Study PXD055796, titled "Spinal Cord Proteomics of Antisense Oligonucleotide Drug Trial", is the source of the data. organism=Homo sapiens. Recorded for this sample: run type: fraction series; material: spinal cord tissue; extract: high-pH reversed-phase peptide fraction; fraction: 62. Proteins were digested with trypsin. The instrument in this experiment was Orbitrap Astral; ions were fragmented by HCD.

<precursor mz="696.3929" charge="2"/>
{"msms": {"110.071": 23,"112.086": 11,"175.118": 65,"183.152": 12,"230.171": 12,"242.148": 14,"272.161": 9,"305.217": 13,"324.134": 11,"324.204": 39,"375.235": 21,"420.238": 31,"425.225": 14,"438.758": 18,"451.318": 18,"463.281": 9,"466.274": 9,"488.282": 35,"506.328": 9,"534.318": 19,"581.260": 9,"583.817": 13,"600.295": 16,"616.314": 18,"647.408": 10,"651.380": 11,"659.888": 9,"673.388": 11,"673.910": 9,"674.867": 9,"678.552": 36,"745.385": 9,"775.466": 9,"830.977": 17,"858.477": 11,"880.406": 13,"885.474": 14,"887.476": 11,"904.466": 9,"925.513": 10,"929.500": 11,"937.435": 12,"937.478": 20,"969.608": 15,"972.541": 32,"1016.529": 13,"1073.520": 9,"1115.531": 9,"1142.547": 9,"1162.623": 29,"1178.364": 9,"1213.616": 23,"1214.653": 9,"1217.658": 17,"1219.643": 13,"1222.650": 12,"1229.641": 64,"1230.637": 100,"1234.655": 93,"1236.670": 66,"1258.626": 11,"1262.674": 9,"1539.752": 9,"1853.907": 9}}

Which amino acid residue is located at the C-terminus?
Arginine, symbol R.

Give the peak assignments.
175.118 [y1 +R], 488.282 [y4 +ALE], 745.385 [y6 +QE], 858.477 [y7 +L], 929.500 [y8 +A], 1016.529 [y9 +S], 463.281 [b2 +(+304.21)-AS], 534.318 [b3 +A], 647.408 [b4 +L], 775.466 [b5 +Q], 1217.658 [b9], 600.295 [y5-NH3], 887.476 [b6-NH3], 506.328 [a3], 112.086 [R-NH3 immonium]

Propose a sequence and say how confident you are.
1. (+304.21)-ASALQEALER | 99%